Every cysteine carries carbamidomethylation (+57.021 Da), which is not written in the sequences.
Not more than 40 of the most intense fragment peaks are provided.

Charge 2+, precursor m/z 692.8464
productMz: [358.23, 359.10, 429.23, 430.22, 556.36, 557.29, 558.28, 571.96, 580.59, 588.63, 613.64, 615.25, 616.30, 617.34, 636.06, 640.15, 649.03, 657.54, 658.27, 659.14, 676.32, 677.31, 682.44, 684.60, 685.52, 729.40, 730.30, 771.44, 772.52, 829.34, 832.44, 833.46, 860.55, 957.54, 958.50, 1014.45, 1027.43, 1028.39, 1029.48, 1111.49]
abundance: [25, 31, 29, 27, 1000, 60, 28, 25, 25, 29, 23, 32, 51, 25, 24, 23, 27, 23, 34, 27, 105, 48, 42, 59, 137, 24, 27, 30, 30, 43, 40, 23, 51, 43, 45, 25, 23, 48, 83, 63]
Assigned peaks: y6 at 615.25, b3 at 359.10, y4 at 429.23, y3 at 358.23, b10 at 1027.43
Candidate peptides:
1) GWDAQVLGEAPNK: fairly high
Explained intensity: 5%
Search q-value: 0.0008
Order not shown by the fragments: G1-D3, A4-L7, G8-E9, P11-K13

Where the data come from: The sample derives from Ceratopteris richardii. Experimental condition: run type: fraction series; material: frond extract; extract: native extract, size exclusion chromatography. The proteins were cleaved with trypsin. Run on Orbitrap Fusion. The fragment scans are low resolution (about ±0.5 m/z).